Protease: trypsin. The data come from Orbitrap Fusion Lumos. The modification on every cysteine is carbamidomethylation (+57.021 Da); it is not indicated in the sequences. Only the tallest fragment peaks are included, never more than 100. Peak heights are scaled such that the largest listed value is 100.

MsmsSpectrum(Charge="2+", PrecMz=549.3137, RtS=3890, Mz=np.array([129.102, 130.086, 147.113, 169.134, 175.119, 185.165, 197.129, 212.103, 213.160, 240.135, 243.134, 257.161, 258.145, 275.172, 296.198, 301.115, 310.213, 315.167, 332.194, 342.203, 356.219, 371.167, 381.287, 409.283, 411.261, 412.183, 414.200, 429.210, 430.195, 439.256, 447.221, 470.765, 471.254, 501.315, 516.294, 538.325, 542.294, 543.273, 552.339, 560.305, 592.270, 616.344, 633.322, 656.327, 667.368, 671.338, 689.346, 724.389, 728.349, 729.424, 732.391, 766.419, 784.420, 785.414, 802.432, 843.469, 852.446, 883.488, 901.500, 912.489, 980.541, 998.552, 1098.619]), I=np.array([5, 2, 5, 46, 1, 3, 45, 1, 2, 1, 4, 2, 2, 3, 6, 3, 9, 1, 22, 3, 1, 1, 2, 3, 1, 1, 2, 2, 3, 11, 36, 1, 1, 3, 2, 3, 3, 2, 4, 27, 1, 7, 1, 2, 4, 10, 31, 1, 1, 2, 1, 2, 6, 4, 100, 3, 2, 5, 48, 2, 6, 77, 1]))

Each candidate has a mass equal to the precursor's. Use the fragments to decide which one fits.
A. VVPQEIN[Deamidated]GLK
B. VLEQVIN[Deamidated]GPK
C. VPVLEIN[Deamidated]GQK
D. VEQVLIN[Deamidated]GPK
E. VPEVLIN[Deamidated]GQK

Option C. Count the b and y ions that match: 4 for A, 4 for B, 13 for C, 2 for D and 9 for E.

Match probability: 95%
Fragment matches:
y1-H2O	129.102
y1-NH3	130.086
y1	147.113
a2	169.134
int. VL-CO	185.165
b2	197.129
int. VL	213.160
int. LE	243.134
y2-H2O	257.161
y2-NH3	258.145
y2	275.172
b3	296.198
int. N[Deamidated]GQ	301.115
int. PVL	310.213
y3-NH3	315.167
y3	332.194
int. VLE	342.203
int. LEI	356.219
a4	381.287
b4	409.283
int. IN[Deamidated]GQ	414.200
y4-H2O	429.210
y4-NH3	430.195
int. PVLE	439.256
y4	447.221
b5	538.325
y5-NH3	543.273
int. PVLEI	552.339
y5	560.305
int. PVLEIN[Deamidated]	667.368
y6-H2O	671.338
y6	689.346
y7-H2O	784.420
y7	802.432
y8-H2O	883.488
y8	901.500
y9-H2O	980.541
y9	998.552